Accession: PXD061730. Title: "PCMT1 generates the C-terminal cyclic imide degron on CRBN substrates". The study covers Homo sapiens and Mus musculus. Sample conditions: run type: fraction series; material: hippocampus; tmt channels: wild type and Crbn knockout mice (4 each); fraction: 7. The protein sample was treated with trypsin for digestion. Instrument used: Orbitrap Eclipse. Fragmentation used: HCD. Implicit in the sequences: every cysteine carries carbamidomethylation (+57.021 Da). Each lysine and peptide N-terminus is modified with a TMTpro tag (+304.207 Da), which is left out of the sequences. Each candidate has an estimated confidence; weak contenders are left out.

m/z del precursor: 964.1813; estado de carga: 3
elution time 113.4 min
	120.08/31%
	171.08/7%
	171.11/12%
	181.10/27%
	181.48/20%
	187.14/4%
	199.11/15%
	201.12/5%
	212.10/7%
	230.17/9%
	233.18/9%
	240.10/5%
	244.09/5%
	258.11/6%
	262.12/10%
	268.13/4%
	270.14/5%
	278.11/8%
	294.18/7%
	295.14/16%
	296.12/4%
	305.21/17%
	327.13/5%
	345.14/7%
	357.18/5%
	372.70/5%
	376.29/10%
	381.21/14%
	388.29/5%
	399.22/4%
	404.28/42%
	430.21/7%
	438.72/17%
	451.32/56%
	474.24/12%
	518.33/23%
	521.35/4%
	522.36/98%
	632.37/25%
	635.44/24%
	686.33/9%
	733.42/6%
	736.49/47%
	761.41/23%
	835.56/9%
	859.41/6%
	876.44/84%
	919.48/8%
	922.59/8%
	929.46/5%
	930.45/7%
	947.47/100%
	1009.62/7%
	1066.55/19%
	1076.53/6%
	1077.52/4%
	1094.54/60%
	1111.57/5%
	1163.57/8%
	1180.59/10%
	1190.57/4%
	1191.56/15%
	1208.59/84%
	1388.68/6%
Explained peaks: 451.32 y1 +K | 522.36 y2 +A | 635.44 y3 +I | 736.49 y4 +T | 835.56 y5 +V | 922.59 y6 +S | 1009.62 y7 +S | 404.28 b1 +V | 518.33 b2 +N | 632.37 b3 +N | 761.41 b4 +E | 876.44 b5 +D | 947.47 b6 +A | 1094.54 b7 +F | 1208.59 b8 +N | 859.41 b5-NH3 | 929.46 b6-H2O | 930.45 b6-NH3 | 1076.53 b7-H2O | 1077.52 b7-NH3 | 1190.57 b8-H2O | 1191.56 b8-NH3 | 1388.68 b10-H2O | 376.29 a1 | 733.42 a4 | 919.48 a6 | 1066.55 a7 | 1180.59 a8 | 171.11 PT-CO internal | 181.10 PT-H2O internal | 199.11 PT internal | 201.12 IS internal | 212.10 NP internal | 244.09 NE internal | 262.12 FN internal | 399.22 PTIS internal | 430.21 AFNP internal | 120.08 imm. F | 305.21 cleaved tag
Sequences that fit:
* VNNEDAFNPTISSSTSSVTIAK (0.99)
Formula: C112[13C]14H206N28[15N]4O44
Calculated mass: 2889.5217 Da
Error: +0.1 ppm
Explained intensity: 82%
Source protein: Epidermal growth factor receptor substrate 15 (Eps15, P42567)
Location: 735-756